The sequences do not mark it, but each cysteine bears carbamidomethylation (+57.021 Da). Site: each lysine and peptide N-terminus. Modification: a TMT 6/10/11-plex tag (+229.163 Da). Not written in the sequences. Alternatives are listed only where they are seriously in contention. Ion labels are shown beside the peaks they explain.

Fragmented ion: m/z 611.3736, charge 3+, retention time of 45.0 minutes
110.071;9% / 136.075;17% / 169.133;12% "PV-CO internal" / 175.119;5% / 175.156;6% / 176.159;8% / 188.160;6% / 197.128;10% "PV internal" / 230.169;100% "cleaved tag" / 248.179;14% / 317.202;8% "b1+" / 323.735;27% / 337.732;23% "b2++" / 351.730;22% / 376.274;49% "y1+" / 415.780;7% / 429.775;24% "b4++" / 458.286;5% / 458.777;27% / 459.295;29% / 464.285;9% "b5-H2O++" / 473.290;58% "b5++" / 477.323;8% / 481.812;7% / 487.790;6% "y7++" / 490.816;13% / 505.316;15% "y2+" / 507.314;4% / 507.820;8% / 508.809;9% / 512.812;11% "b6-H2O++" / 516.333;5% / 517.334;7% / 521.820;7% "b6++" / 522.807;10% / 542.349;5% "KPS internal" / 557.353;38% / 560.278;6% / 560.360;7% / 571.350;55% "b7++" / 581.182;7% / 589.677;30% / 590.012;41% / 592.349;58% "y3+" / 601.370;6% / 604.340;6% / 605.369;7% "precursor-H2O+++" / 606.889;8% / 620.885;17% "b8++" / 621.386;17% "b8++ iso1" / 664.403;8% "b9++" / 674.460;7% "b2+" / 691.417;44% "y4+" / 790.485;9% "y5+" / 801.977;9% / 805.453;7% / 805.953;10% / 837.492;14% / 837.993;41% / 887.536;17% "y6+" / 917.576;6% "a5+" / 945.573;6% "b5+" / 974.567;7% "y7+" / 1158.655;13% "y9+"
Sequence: SKPSSPVVSEK
How sure: very high, 99%
Also possible: nothing close
Molecular formula: C73[13C]12H145N16[15N]3O24
Calculated monoisotopic mass: 1831.1023 Da
Order not shown by the fragments: P3-S4

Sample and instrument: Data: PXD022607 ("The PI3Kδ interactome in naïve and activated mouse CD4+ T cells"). The sample was sourced from Mus musculus. Affinity purification of biotin-tagged PI3K p110δ from primary mouse CD4+ T cells, compared with control purifications from BirA-only mice, identifies the p110δ interactome. Purifications from unstimulated and TCR-stimulated cells were compared, and the interactome of naïve CD4+ T cells was compared with that of IL-2-expanded T cell blasts. Three independent experiments were TMT10plex-labelled and pooled. Conditions of this sample: material: CD4+ T cell blasts; extract: streptavidin affinity purification; mixed: p110δ-AviTag vs control pull-down, unstimulated vs TCR-stimulated. Cleaved with trypsin. Instrument: Q Exactive Plus, HCD.